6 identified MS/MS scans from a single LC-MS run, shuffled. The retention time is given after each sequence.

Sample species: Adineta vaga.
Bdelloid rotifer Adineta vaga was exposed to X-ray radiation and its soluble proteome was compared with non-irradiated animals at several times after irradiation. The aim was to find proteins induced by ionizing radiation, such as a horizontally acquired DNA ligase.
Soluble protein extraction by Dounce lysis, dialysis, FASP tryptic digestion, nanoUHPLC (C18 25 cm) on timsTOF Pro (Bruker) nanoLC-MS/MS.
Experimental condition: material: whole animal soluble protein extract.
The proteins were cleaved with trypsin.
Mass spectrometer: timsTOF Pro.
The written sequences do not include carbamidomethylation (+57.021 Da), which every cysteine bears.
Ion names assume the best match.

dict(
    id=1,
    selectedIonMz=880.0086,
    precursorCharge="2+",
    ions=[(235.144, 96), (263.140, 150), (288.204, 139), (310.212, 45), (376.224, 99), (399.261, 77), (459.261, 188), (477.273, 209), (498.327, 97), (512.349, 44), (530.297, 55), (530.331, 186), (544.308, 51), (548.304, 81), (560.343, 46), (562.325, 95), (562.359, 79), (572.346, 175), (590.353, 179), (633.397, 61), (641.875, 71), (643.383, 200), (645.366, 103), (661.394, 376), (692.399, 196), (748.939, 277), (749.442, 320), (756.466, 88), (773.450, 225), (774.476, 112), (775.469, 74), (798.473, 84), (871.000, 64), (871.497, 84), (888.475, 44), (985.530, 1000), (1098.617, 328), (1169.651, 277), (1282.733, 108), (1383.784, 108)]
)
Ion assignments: {"985.530": "y8", "661.394": "b6", "1098.617": "y9", "749.442": "y13 2+ 13C", "1169.651": "y10", "748.939": "y13 2+", "773.450": "y6", "477.273": "b4", "643.383": "b6-H2O", "692.399": "y12 2+", "459.261": "b4-H2O", "530.331": "y4", "590.353": "b5", "572.346": "b5-H2O", "263.140": "b2", "288.204": "y2", "774.476": "b7", "1383.784": "y12", "1282.733": "y11", "645.366": "y5", "376.224": "b3", "235.144": "a2", "756.466": "b7-H2O", "871.497": "parent-NH3 2+", "798.473": "y14 2+", "562.359": "a5", "399.261": "internal LTLA", "641.875": "y11 2+", "871.000": "parent-H2O 2+", "633.397": "a6", "888.475": "y7"}
Top hit: YVLTLALPDKDIELR (prob. 99%)
RT (min): 74.7

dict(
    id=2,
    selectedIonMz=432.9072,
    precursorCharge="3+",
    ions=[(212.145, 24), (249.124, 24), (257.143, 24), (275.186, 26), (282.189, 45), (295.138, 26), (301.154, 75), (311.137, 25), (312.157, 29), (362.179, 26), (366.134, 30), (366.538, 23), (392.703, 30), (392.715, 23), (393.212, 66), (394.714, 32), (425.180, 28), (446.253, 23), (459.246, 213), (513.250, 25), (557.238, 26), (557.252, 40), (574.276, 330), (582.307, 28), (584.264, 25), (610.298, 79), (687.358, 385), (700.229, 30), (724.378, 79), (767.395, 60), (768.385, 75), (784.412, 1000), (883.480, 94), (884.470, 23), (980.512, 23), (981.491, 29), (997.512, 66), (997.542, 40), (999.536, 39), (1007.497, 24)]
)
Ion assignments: {"784.412": "y6", "687.358": "y5", "574.276": "y4", "459.246": "y3", "883.480": "y7", "610.298": "internal PLDFH", "301.154": "internal SVN", "557.252": "y4-NH3", "513.250": "internal LDFH"}
Top hit: LSVNVPLDFHR (prob. 99%)
RT (min): 55.0

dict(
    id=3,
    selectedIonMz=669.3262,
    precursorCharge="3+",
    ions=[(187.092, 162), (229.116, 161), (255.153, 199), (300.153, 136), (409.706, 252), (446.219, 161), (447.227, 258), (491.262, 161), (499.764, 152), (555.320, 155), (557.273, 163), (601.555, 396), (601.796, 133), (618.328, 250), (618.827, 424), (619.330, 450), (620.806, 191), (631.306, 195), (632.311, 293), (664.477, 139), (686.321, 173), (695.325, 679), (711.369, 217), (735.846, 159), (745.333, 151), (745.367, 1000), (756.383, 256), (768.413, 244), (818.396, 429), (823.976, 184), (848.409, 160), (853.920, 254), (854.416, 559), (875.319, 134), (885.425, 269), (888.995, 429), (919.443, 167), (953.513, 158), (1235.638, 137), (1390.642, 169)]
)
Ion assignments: {"695.325": "y12 2+", "619.330": "y6", "818.396": "y14 2+", "885.425": "y8", "447.227": "internal AFVE", "756.383": "y7", "853.920": "y15 2+", "686.321": "y12-H2O 2+", "557.273": "y10 2+", "491.262": "y5", "735.846": "y13-H2O 2+", "499.764": "y9 2+", "300.153": "b3"}
Top hit: EGIAFVEFDLEHQAAMAK (prob. 99%)
RT (min): 74.4

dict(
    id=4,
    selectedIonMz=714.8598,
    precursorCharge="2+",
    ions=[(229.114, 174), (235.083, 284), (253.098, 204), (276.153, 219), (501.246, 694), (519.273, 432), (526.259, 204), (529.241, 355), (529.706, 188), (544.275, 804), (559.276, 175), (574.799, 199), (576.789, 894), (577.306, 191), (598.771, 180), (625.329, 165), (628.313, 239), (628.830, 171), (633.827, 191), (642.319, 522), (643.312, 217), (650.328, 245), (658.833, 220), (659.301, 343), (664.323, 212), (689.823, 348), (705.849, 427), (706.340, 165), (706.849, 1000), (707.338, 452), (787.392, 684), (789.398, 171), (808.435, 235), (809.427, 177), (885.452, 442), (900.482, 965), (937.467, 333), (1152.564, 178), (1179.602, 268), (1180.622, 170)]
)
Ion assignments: {"900.482": "y8", "576.789": "y10 2+", "544.275": "y5", "501.246": "a4", "787.392": "y7", "642.319": "b5", "885.452": "b7", "519.273": "y9 2+", "705.849": "parent-H2O 2+", "529.241": "b4", "659.301": "y6", "276.153": "y2", "526.259": "y5-H2O", "1152.564": "y10", "706.340": "parent-NH3 2+"}
Top hit: YIDHIKDGPNEK (prob. 99%)
RT (min): 11.3

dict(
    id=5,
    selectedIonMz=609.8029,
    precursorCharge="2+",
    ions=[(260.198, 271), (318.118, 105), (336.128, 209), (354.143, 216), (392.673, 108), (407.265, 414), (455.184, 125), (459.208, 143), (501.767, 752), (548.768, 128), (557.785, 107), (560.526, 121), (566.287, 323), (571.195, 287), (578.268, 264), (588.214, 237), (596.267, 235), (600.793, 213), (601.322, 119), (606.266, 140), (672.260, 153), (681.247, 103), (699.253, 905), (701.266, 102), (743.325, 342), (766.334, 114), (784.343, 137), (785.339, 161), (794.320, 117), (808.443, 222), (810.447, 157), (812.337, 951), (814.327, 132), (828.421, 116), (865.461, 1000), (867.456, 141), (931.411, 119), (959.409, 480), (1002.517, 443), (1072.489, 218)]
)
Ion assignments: {"865.461": "y7", "812.337": "b7", "699.253": "b6", "501.767": "y8 2+", "959.409": "b8", "1002.517": "y8", "407.265": "y3", "566.287": "y9 2+", "571.195": "b5", "260.198": "y2", "808.443": "y6", "1072.489": "b9", "354.143": "b3", "600.793": "parent-H2O 2+", "336.128": "b3-H2O", "784.343": "a7", "931.411": "a8", "794.320": "b7-H2O", "681.247": "b6-H2O"}
Top hit: SEHGCQLFIK (prob. 99%)
RT (min): 21.6

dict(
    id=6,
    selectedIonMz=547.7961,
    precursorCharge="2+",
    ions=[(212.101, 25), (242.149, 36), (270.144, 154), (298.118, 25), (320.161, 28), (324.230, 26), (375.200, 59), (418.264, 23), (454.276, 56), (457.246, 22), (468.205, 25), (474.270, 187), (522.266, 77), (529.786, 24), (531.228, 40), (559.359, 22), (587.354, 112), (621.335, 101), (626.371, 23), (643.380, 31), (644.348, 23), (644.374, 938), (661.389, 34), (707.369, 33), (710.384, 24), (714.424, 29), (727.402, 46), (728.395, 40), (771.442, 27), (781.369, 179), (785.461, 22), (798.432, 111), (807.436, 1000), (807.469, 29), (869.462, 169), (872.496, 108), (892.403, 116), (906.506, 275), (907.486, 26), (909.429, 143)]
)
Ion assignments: {"807.436": "y7", "644.374": "y6", "906.506": "y8", "474.270": "y4", "270.144": "b3-H2O", "587.354": "y5", "375.200": "y3", "320.161": "internal VYG", "457.246": "y4-NH3"}
Top hit: STVYGLVEAR (prob. 99%)
RT (min): 38.6